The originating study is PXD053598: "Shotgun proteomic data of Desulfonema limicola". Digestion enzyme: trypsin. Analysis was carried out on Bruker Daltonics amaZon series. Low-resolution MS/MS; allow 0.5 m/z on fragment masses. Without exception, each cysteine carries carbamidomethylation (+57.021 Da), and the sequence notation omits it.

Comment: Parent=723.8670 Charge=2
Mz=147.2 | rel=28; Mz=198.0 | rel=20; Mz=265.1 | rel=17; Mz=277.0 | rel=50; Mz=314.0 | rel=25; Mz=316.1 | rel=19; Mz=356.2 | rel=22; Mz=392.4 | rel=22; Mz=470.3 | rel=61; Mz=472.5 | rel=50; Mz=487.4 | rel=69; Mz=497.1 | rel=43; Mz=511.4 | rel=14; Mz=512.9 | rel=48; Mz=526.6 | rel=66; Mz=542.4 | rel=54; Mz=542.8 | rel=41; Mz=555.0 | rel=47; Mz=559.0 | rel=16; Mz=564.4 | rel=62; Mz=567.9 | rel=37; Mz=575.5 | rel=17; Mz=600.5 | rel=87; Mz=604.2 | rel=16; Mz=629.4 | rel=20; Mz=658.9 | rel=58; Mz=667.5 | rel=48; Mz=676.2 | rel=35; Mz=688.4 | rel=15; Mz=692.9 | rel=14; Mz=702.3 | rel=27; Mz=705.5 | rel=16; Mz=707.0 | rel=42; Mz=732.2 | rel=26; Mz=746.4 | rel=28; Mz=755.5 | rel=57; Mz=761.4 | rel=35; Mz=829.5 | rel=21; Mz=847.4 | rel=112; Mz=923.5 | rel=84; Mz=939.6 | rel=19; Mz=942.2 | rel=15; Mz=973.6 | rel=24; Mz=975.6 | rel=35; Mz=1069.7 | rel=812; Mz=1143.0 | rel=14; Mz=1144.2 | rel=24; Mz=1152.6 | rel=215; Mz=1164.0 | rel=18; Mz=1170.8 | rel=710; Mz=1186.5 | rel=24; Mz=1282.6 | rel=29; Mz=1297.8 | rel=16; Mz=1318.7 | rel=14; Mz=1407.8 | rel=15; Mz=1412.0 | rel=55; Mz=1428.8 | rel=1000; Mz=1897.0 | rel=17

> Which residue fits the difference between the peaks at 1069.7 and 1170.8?
The difference is 101.1, which corresponds to threonine (T), residue mass 101.0.

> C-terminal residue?
K, that is, lysine.

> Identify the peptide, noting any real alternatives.
IYTPGAEDKPIDK (very strong)

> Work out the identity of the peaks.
{"147.2": "y1", "472.5": "y4", "600.5": "y5", "1069.7": "y10", "1170.8": "y11", "667.5": "y12 2+", "847.4": "b8", "975.6": "b9", "526.6": "y10-H2O 2+", "1152.6": "y11-H2O", "829.5": "b8-H2O", "1282.6": "b12-H2O"}

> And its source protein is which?
Uncharacterized protein (dnl_43570, A0A975BAY4), residues 122 to 134.

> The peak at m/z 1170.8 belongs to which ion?
The ion y11 gives the peak at m/z 1170.8; it corresponds to the last 11 residues (TPGAEDKPIDK), charge 1+.

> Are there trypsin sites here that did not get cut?
The peptide contains none.